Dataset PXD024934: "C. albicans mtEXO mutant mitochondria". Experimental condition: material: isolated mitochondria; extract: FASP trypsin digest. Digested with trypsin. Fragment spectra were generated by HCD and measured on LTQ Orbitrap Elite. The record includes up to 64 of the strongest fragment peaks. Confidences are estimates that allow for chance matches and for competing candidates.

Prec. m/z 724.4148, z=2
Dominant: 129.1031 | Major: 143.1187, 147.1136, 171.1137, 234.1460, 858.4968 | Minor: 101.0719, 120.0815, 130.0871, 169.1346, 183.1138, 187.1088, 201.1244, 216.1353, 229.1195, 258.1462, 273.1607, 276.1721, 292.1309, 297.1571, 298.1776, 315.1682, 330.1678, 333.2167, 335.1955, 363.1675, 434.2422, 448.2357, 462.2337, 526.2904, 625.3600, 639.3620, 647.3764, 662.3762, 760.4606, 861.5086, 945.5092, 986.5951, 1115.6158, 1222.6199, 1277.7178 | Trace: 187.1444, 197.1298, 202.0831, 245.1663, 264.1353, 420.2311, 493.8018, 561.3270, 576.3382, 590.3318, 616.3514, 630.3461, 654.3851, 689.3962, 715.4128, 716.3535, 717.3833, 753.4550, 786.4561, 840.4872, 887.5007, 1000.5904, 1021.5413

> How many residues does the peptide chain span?
Peptide length = 14 residues.

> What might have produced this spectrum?
AVSGFKPVTIDVSK, 99%

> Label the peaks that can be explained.
120.08	imm F
129.10	y1-H2O
130.09	y1-NH3
143.12	a2
147.11	y1
169.13	internal PV-CO
171.11	b2
183.11	internal VT-H2O
187.11	internal VS
197.13	internal PV
201.12	internal VT
216.14	y2-H2O
229.12	internal ID
234.15	y2
258.15	b3
276.17	internal FK
292.13	internal SGF
297.16	b4-H2O
298.18	internal PVT
315.17	b4
330.17	internal TID
333.22	y3
335.20	b7-H2O^2
434.24	a5
462.23	b5
493.80	y9^2
526.29	internal PVTID
561.33	y5
590.33	b6
625.36	internal PVTIDV
639.36	y12^2
662.38	y6
715.41	precursor-H2O^2
786.46	b8
840.49	y8-H2O
858.50	y8
887.50	b9
986.60	y9
1000.59	b10
1115.62	b11
1277.72	y12

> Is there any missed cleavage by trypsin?
None.

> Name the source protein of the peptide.
ATP synthase subunit d, mitochondrial (ATP7, Q59PV8), residues 76 to 89.

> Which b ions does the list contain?
b2, b3, b4, b5, b6, b8, b9, b10 and b11.

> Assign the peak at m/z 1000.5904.
m/z 1000.5904 corresponds to b10, i.e. the first 10 residues (AVSGFKPVTI), charge 1+.